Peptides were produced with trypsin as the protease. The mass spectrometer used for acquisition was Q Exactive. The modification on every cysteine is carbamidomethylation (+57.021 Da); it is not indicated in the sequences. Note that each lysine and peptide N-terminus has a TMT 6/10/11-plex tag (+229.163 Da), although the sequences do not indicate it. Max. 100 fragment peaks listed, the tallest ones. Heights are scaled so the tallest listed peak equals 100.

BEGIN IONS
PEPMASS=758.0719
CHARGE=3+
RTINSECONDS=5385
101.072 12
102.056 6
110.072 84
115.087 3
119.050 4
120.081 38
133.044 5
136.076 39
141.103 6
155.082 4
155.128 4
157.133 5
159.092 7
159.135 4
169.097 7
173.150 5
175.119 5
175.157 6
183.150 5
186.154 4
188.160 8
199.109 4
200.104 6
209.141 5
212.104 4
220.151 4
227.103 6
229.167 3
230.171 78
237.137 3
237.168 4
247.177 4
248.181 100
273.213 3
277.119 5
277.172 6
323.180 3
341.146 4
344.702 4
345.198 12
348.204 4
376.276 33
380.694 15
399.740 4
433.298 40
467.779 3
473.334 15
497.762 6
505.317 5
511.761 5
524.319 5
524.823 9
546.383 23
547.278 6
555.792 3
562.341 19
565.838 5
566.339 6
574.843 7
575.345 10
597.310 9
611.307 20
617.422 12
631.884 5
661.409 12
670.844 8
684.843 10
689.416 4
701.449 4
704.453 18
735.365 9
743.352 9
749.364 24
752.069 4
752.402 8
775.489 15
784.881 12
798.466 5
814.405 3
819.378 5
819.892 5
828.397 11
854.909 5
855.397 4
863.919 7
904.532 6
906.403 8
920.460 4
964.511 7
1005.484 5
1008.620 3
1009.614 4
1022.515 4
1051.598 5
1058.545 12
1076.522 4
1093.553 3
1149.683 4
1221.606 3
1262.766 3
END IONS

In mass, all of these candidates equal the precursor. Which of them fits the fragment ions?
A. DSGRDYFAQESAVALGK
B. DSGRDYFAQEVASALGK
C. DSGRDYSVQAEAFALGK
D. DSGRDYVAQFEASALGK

Best fit: D
Match counts for b and y ions: 13 for A, 16 for B, 11 for C and 24 for D.

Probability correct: 99%
Interpreted peaks:
whole tag 230.171
y2 433.298
immonium Y 136.076
immonium F 120.081
y1 376.276
b11++ 749.364
y3 546.383
b9++ 611.307
y5 704.453
y6 775.489
b5++ 380.694
y4 617.422
b12++ 784.881
immonium Q 101.072
b1 345.198
b13++ 828.397
b10++ 684.843
b5-NH3 743.352
precursor-NH3+++ 752.402
b14++ 863.919
y16++ 964.511
y7 904.532
immonium E 102.056
b8++ 547.278
int(AQ) 200.104
y8 1051.598
b7-NH3 1005.484
int(FE) 277.119
b13-NH3++ 819.892
b14-H2O++ 854.909
b7++ 511.761
b7 1022.515
precursor-H2O+++ 752.069
b8-NH3 1076.522
b15++ 920.460
b14-NH3++ 855.397
b4++ 323.180
b9 1221.606
b8 1093.553